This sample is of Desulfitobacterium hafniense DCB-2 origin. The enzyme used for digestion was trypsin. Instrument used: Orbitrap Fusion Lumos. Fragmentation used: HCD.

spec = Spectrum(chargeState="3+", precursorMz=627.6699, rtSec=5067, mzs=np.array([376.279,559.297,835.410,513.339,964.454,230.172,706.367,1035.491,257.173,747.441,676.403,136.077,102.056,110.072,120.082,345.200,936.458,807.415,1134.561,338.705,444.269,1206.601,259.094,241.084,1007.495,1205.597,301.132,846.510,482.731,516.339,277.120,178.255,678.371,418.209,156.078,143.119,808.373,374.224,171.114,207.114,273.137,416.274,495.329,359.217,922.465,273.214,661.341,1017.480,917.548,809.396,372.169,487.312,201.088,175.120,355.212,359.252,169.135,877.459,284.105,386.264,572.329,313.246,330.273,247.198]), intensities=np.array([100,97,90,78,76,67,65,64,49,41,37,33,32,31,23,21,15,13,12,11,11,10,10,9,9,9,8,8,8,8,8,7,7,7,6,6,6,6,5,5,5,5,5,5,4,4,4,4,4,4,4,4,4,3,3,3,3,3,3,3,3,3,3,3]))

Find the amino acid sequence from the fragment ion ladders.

The precursor is at m/z 627.6699, its charge is 3+, and its neutral mass is 1879.988 Da.

y-ion series, C-terminus onward, starting at 19.018 (water plus a proton):
y1 376.279: +357.261 = K(+229.16)
y2 513.339: +137.060 = H
y3 676.403: +163.064 = Y
y4 747.441: +71.038 = A
y5 846.510: +99.069 = V
y6 917.548: +71.038 = A
The whole peptide (MH+) lies 963.45 above the last y ion, matching a gap, left open

b ladder, starting at 1.007 for a proton, read from the N-terminus:
b1 345.200: +344.193 = D with the terminal +229.16
b2 444.269: +99.069 = V
b3 559.297: +115.028 = D
b4 706.367: +147.070 = F
b5 835.410: +129.043 = E
b6 964.454: +129.044 = E
b7 1035.491: +71.037 = A
b8 1134.561: +99.070 = V
b9 1205.597: +71.036 = A
Step from the last b ion to MH+ less water: 657.39 = a gap, left open

Record: peptide (tmt)-DVDFEEAVAYHK(tmt), matched; mass 1879.972 Da, calculated.

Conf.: 99%
Ion assignments: 102.056 imm E | 110.072 imm H | 120.082 imm F | 136.077 imm Y | 143.119 internal AV-CO | 171.114 internal AV | 201.088 internal EA | 230.172 tag ion | 241.084 internal EE-H2O | 257.173 y2++ | 259.094 internal EE | 273.137 internal YH-CO | 277.120 internal FE | 301.132 internal YH | 338.705 y3++ | 345.200 b1 | 359.252 y1-NH3 | 372.169 internal AYH | 374.224 y4++ | 376.279 y1 | 416.274 a2 | 444.269 b2 | 495.329 y2-H2O | 513.339 y2 | 559.297 b3 | 676.403 y3 | 678.371 a4 | 706.367 b4 | 747.441 y4 | 807.415 a5 | 835.410 b5 | 846.510 y5 | 917.548 y6 | 936.458 a6 | 964.454 b6 | 1007.495 a7 | 1017.480 b7-H2O | 1035.491 b7 | 1134.561 b8 | 1205.597 b9 | 1206.601 b9 iso1